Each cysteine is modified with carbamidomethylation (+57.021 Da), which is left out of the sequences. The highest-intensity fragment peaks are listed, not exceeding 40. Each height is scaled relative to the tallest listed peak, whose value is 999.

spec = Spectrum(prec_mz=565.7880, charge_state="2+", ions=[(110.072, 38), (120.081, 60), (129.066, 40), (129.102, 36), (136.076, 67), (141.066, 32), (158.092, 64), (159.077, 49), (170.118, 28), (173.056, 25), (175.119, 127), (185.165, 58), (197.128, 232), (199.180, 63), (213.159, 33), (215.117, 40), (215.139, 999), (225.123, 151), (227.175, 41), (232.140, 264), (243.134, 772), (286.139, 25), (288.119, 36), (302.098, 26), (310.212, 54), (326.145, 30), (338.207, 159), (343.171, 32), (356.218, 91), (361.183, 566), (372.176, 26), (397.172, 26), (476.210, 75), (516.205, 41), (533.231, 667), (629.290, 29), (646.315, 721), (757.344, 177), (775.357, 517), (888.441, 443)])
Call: ELLELGDEGR
Reliability: 0.99
Modified residues: none
Bond coverage: 8 of 9
Precursor neutral mass: 1129.561 Da
Annotation:
175.119 → y1+ +R
232.140 → y2+ +G
361.183 → y3+ +E
476.210 → y4+ +D
533.231 → y5+ +G
646.315 → y6+ +L
775.357 → y7+ +E
888.441 → y8+ +L
243.134 → b2+ +EL
356.218 → b3+ +L
158.092 → y1-NH3+
343.171 → y3-H2O+
516.205 → y5-NH3+
629.290 → y6-NH3+
757.344 → y7-H2O+
225.123 → b2-H2O+
338.207 → b3-H2O+
215.139 → a2+
173.056 → int(GD)
199.180 → int(LL-CO)
227.175 → int(LL)
286.139 → int(LGD)
302.098 → int(GDE)

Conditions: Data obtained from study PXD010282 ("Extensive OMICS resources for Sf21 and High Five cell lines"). The study's record names Spodoptera frugiperda and Trichoplusia ni. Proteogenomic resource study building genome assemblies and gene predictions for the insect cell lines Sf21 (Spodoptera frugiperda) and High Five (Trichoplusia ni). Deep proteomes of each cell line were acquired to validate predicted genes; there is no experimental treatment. Cell pellets lysed by sonication in RapiGest, reduced/alkylated, TCA precipitated, LysC/trypsin digested, HLB desalted, offline high-pH RP fractionation into 10 pooled fractions; nanoLC-MS/MS DDA HCD on Orbitrap Fusion Lumos. Experimental condition: strain: Sf21; material: cells; extract: tryptic peptides, high pH reversed-phase prefractionated; method: MaxQuant Andromeda peak list, HCD FTMS. Peptides were generated by digestion with trypsin. Fragment peaks have been charge-reduced to 1+ wherever their charge could be determined.